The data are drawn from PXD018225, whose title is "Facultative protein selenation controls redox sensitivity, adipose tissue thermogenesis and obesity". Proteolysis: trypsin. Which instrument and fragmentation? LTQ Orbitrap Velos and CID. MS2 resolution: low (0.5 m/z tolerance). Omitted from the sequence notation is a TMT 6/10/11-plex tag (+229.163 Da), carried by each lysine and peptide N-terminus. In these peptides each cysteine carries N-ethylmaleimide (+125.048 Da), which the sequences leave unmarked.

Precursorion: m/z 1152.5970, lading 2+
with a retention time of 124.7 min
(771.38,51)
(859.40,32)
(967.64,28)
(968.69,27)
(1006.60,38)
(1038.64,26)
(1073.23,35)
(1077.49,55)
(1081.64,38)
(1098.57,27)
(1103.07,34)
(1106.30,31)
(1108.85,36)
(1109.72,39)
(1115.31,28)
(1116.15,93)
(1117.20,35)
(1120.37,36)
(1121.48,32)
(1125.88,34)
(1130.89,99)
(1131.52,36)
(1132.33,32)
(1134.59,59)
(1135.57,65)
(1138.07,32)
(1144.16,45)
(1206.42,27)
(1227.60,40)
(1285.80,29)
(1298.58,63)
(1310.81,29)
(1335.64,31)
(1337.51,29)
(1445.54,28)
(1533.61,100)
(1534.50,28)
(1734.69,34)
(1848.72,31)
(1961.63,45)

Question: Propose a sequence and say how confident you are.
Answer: ILNSNPVMEAFGNACTLR
How sure: 0.99

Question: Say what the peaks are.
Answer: 859.40 is y7+, 1006.60 is y8+, 1077.49 is y9+, 1206.42 is y10+, 1337.51 is y11+, 1533.61 is y13+, 1734.69 is y15+, 1848.72 is y16+, 771.38 is b5+, 967.64 is b7+, 1098.57 is b8+, 1227.60 is b9+, 1298.58 is b10+, 1445.54 is b11+, 1534.50 is y13+ isotope

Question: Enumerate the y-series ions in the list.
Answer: y7, y8, y9, y10, y11, y13, y15 and y16.

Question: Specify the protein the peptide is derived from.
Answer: Unconventional myosin-XIX (Myo19, Q5SV80), residues 172 to 189.